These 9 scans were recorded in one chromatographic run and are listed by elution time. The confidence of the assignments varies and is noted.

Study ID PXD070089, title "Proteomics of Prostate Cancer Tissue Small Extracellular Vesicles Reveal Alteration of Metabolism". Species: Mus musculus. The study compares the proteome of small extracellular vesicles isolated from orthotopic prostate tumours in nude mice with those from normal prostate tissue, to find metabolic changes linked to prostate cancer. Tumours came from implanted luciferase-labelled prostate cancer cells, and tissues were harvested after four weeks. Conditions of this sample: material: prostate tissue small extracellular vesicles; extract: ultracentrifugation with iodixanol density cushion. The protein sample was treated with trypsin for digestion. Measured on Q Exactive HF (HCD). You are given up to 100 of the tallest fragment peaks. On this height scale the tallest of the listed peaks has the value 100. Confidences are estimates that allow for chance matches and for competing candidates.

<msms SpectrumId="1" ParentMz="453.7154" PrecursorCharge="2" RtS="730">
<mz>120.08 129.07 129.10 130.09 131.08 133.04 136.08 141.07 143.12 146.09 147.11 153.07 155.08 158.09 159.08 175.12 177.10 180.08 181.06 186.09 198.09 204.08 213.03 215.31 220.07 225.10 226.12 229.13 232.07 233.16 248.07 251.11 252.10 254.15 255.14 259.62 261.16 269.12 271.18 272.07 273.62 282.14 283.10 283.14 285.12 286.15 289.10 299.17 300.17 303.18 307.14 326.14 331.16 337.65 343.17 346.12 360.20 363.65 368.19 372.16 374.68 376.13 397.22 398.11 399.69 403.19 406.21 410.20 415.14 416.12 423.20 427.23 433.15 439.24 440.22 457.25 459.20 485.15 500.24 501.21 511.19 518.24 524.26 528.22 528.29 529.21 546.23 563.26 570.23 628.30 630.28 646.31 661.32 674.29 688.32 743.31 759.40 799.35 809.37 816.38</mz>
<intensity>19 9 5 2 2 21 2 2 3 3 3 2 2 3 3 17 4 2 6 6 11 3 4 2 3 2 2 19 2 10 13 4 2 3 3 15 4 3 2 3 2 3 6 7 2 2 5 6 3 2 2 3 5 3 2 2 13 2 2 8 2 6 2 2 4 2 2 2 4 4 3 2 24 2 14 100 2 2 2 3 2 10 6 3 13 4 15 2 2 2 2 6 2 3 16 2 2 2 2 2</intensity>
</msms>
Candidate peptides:
1) TGSHYWR (prob. 0.85)
2) none of these (prob. 0.15)
Elemental formula: C41H55N13O11; Backbone bonds with an ion: 6 of 6; Peptide ends: one end was not made by the enzyme
Fragment assignments: 131.08 is a2+, 136.08 is imm Y, 141.07 is b2-H2O+, 158.09 is y1-NH3+, 159.08 is b2+, 175.12 is y1+, 273.62 is b5++, 331.16 is y4++, 374.68 is y5++, 403.19 is y6++, 518.24 is a5+, 524.26 is y3+, 528.22 is b5-H2O+, 546.23 is b5+, 661.32 is y4+

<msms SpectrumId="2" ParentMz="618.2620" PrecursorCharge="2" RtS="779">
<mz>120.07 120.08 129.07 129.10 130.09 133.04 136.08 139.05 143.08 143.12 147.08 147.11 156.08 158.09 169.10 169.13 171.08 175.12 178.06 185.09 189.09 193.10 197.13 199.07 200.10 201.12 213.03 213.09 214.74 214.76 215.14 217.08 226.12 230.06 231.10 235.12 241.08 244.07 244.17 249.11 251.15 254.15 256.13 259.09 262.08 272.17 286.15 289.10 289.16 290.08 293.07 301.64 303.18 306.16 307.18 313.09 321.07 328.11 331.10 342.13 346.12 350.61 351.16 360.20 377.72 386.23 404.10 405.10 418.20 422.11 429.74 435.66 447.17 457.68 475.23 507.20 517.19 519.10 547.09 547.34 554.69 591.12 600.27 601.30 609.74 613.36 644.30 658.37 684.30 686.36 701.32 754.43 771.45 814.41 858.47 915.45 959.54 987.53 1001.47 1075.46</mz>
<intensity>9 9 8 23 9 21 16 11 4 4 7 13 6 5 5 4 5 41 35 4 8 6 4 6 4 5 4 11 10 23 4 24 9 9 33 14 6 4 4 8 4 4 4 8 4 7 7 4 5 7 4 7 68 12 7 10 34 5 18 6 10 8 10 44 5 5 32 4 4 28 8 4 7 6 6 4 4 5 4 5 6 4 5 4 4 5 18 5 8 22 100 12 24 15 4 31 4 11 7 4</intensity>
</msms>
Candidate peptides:
1) C[Carbamidomethyl]C[Carbamidomethyl]TLPED[Carbamidomethyl]QR (prob. 0.45)
2) C[Carbamidomethyl]C[Carbamidomethyl]TLPE[Carbamidomethyl]DQR (prob. 0.30)
3) none of these (prob. 0.25)
Same sequence; the site is what is uncertain.
Fragment assignments (top candidate): 133.04 is a1+, 158.09 is y1-NH3+, 175.12 is y1+, 286.15 is y2-NH3+, 293.07 is a2+, 303.18 is y2+, 321.07 is b2+, 351.16 is y5++, 404.10 is b3-H2O+, 422.11 is b3+, 475.23 is y3+, 517.19 is b4-H2O+, 684.30 is y5-NH3+, 701.32 is y5+, 814.41 is y6+, 915.45 is y7+

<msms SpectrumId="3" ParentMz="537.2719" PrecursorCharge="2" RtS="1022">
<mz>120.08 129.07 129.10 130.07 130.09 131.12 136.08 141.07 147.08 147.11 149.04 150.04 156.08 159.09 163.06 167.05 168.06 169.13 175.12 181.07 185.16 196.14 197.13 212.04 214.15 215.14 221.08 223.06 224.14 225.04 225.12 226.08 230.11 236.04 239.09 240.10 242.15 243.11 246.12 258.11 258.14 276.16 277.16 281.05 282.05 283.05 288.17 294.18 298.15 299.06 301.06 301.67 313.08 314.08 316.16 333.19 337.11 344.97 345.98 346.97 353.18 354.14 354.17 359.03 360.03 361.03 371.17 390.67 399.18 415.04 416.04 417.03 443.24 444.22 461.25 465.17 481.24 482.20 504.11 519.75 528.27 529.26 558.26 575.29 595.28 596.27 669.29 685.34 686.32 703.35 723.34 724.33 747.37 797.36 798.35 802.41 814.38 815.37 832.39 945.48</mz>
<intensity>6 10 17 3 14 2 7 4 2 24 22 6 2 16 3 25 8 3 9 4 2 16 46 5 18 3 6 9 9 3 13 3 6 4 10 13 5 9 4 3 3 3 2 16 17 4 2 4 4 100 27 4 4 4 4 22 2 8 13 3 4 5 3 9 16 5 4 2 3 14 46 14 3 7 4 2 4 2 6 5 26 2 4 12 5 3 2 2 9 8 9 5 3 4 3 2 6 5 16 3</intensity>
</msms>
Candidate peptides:
1) QLEQNQWK (prob. 0.99)
Elemental formula: C47H72N14O15; Backbone bonds with an ion: 7 of 7; Peptide ends: one end was not made by the enzyme
Fragment assignments: 129.10 is y1-H2O+, 130.09 is y1-NH3+, 147.11 is y1+, 159.09 is imm W, 214.15 is a2+, 224.14 is b2-H2O+, 225.12 is b2-NH3+, 242.15 is b2+, 316.16 is y2-NH3+, 333.19 is y2+, 353.18 is b3-H2O+, 354.17 is b3-NH3+, 371.17 is int QNQ, 443.24 is y3-H2O+, 444.22 is y3-NH3+, 461.25 is y3+, 481.24 is b4-H2O+, 528.27 is prec-H2O++, 558.26 is y4-NH3+, 575.29 is y4+, 595.28 is b5-H2O+, 596.27 is b5-NH3+, 686.32 is y5-NH3+, 703.35 is y5+, 723.34 is b6-H2O+, 724.33 is b6-NH3+, 814.38 is y6-H2O+, 815.37 is y6-NH3+, 832.39 is y6+, 945.48 is y7+

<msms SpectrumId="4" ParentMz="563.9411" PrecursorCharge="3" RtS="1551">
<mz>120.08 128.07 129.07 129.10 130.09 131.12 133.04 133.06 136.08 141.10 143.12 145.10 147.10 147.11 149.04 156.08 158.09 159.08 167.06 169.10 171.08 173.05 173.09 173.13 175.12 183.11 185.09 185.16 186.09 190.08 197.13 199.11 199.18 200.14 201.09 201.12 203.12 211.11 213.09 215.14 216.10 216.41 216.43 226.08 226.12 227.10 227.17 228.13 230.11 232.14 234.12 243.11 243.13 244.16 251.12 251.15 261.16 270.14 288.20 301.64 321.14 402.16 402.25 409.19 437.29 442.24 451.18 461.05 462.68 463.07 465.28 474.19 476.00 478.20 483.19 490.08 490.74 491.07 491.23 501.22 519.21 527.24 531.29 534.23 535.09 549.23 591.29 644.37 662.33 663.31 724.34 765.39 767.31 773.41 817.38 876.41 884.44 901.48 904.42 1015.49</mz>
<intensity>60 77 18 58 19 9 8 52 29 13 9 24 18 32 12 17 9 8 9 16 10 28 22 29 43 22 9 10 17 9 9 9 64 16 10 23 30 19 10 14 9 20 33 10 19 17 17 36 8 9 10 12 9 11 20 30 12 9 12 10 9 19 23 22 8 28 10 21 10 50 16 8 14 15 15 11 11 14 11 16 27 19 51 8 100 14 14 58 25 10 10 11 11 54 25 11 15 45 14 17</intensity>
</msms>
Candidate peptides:
1) TATAEALQSPELC[Carbamidomethyl]GNK (prob. 0.80)
2) none of these (prob. 0.20)
Fragment assignments: 129.10 is y1-H2O+, 130.09 is y1-NH3+, 133.04 is imm C(cam), 145.10 is a2+, 147.11 is y1+, 173.09 is b2+, 261.16 is y2+, 409.19 is y7++, 478.20 is y4+, 591.29 is y5+, 817.38 is y7+, 904.42 is y8+

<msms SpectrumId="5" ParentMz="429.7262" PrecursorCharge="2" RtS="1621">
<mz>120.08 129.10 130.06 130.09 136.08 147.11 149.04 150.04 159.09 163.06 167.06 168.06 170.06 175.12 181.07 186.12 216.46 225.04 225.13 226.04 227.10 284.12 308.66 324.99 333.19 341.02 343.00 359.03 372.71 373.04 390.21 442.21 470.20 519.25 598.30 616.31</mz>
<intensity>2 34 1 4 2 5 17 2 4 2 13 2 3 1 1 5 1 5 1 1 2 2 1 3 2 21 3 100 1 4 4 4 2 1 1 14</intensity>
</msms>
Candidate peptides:
1) GGKPEGWK (prob. 0.90)
Elemental formula: C39H59N11O11; Backbone bonds with an ion: 6 of 7; Peptide ends: one end was not made by the enzyme
Fragment assignments: 129.10 is y1-H2O+, 130.09 is y1-NH3+, 147.11 is y1+, 159.09 is imm W, 225.13 is b3-H2O+, 308.66 is y5++, 333.19 is y2+, 372.71 is y6++, 390.21 is y3+, 519.25 is y4+, 598.30 is y5-H2O+, 616.31 is y5+

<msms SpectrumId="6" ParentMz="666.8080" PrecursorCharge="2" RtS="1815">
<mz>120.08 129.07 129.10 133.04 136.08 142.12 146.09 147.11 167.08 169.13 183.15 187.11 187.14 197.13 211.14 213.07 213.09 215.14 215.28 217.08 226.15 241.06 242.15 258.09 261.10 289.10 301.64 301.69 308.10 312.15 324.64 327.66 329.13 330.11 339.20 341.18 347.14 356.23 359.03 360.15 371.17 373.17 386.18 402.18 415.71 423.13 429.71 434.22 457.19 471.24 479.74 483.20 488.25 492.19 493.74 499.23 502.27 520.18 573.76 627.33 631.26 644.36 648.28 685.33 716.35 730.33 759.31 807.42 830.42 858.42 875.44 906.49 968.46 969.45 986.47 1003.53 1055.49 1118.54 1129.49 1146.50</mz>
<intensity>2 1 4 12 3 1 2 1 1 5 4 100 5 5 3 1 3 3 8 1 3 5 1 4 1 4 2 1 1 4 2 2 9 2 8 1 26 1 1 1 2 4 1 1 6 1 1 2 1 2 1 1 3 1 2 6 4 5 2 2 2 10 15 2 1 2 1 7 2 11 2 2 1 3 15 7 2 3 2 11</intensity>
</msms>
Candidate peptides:
1) KPDFC[Carbamidomethyl]PLQC[Carbamidomethyl]PA (prob. 0.99)
Elemental formula: C58H89N15O17S2; Backbone bonds with an ion: 8 of 10; Peptide ends: one end was not made by the enzyme
Fragment assignments: 120.08 is imm F, 133.04 is imm C(cam), 183.15 is int PL-CO, 187.11 is y2+, 211.14 is int PL, 213.09 is int PD, 226.15 is b2+, 242.15 is int LQ, 258.09 is int C[Carbamidomethyl]P, 261.10 is int QC[Carbamidomethyl]-CO, 289.10 is int QC[Carbamidomethyl], 308.10 is int FC[Carbamidomethyl], 324.64 is b5++, 329.13 is y3-H2O+, 339.20 is int PLQ, 341.18 is b3+, 347.14 is y3+, 371.17 is int C[Carbamidomethyl]PL, 373.17 is b6++, 402.18 is int LQC[Carbamidomethyl], 423.13 is int DFC[Carbamidomethyl], 429.71 is b7++, 457.19 is y4-H2O+, 488.25 is b4+, 493.74 is b8++, 499.23 is int C[Carbamidomethyl]PLQ, 573.76 is b9++, 631.26 is b5-NH3+, 648.28 is b5+, 685.33 is y6+, 730.33 is int PDFC[Carbamidomethyl]PL, 830.42 is a7+, 858.42 is b7+, 968.46 is b8-H2O+, 969.45 is b8-NH3+, 986.47 is b8+, 1129.49 is b9-NH3+, 1146.50 is b9+

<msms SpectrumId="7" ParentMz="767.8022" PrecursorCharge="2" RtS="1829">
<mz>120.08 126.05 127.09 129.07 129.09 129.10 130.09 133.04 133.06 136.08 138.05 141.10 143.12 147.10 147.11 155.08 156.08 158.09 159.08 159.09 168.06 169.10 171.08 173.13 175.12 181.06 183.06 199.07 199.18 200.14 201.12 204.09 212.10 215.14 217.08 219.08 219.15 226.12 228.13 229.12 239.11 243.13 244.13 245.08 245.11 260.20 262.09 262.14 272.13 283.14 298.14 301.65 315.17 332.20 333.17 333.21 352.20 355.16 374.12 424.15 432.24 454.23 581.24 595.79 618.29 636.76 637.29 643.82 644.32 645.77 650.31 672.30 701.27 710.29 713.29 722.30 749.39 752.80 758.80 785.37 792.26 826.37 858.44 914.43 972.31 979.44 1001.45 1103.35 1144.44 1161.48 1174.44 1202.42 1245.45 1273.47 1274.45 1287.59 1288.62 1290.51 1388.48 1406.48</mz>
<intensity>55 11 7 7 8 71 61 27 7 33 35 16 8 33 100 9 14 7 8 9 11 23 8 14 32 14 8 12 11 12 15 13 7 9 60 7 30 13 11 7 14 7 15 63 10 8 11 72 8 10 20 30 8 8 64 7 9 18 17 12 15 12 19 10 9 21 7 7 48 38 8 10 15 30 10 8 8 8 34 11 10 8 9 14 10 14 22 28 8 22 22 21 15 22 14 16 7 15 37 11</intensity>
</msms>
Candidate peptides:
1) DEEC[Carbamidomethyl]SELSMVADK with a sodium ion in place of a proton (+21.982 Da); the site is not settled (prob. 0.90)
Fragment assignments: 129.10 is y1-H2O+, 130.09 is y1-NH3+, 133.04 is imm C(cam), 147.11 is y1+, 173.13 is int LS-CO, 201.12 is int LS, 217.08 is a2+, 244.13 is y2-H2O+, 245.08 is b2+, 245.11 is y2-NH3+, 262.14 is y2+, 315.17 is y3-H2O+, 333.17 is y3+, 374.12 is b3+, 432.24 is y4+, 581.24 is y10++, 636.76 is y11-H2O++, 645.77 is y11++, 650.31 is y6+, 701.27 is y12-H2O++, 710.29 is y12++, 758.80 is prec-H2O++, 914.43 is y8+, 972.31 is b8+, 1001.45 is y9+, 1103.35 is b9+, 1144.44 is y10-NH3+, 1161.48 is y10+, 1202.42 is b10+, 1273.47 is b11+, 1290.51 is y11+, 1388.48 is b12+

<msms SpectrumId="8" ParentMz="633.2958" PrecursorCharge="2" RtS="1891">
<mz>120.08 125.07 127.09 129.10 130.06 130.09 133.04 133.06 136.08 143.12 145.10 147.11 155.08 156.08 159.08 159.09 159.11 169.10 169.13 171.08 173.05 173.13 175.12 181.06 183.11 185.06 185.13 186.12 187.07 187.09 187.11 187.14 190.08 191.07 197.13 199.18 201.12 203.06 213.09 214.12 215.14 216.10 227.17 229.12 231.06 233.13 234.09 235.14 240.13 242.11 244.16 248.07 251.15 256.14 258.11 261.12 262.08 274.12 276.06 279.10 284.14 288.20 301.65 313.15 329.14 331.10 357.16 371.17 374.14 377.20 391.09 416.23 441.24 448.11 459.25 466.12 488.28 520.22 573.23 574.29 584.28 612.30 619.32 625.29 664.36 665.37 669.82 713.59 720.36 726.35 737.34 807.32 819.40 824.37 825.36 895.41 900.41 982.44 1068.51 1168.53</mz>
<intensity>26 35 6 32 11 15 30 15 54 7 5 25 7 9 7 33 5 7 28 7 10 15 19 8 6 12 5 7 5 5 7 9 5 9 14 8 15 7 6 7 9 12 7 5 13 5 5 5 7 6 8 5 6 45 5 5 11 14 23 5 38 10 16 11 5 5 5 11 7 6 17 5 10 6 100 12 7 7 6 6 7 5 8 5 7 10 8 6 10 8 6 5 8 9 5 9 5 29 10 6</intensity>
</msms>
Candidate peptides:
1) PWSASYDPGSAK (prob. 0.99)
Elemental formula: C57H80N14O19; Backbone bonds with an ion: 8 of 11; Peptide ends: one end was not made by the enzyme
Fragment assignments: 129.10 is y1-H2O+, 130.09 is y1-NH3+, 136.08 is imm Y, 147.11 is y1+, 159.09 is imm W, 201.12 is y2-NH3+, 216.10 is int GSA, 242.11 is int PGS, 256.14 is a2+, 284.14 is b2+, 313.15 is int PGSA, 371.17 is b3+, 441.24 is y5-H2O+, 459.25 is y5+, 574.29 is y6+, 737.34 is y7+, 807.32 is b7+, 824.37 is y8+, 895.41 is y9+, 982.44 is y10+, 1168.53 is y11+

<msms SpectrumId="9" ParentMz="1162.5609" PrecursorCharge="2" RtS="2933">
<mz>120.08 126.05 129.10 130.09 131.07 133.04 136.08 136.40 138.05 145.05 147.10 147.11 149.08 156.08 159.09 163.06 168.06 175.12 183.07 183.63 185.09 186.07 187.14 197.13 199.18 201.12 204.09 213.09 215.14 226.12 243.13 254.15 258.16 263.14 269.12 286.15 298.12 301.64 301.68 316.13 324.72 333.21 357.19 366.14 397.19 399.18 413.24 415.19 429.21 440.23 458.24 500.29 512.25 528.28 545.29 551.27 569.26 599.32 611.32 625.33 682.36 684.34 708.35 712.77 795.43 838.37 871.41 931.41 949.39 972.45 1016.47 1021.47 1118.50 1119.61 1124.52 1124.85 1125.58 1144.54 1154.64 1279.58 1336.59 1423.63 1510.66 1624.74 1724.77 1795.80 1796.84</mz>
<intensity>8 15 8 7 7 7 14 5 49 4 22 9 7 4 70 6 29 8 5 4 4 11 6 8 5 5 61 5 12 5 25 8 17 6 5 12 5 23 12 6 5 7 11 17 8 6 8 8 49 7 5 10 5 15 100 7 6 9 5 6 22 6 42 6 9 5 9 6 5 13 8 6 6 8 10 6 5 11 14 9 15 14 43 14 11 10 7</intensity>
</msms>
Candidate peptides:
1) LEWVATISSGGSYTYYPDSVK isolated at M+1 (prob. 0.99)
Elemental formula: C107H155N23O35; Backbone bonds with an ion: 14 of 20
Fragment assignments: 129.10 is y1-H2O+, 130.09 is y1-NH3+, 136.08 is imm Y, 147.11 is y1+, 159.09 is imm W, 185.09 is int PD-CO, 201.12 is int IS, 213.09 is int PD, 215.14 is a2+, 243.13 is b2+, 258.16 is int WV-CO, 286.15 is int WV, 298.12 is int EW-H2O, 316.13 is int EW, 333.21 is y3+, 357.19 is int WVA, 399.18 is int PDSV, 415.19 is int EWV, 429.21 is b3+, 458.24 is int WVAT, 500.29 is a4+, 528.28 is b4+, 545.29 is y5+, 599.32 is b5+, 682.36 is b6-H2O+, 708.35 is y6+, 795.43 is b7-H2O+, 871.41 is y7+, 972.45 is y8+, 1118.50 is y9-NH3+, 1279.58 is y11+, 1336.59 is y12+, 1423.63 is y13+, 1510.66 is y14+, 1724.77 is y16+, 1795.80 is y17+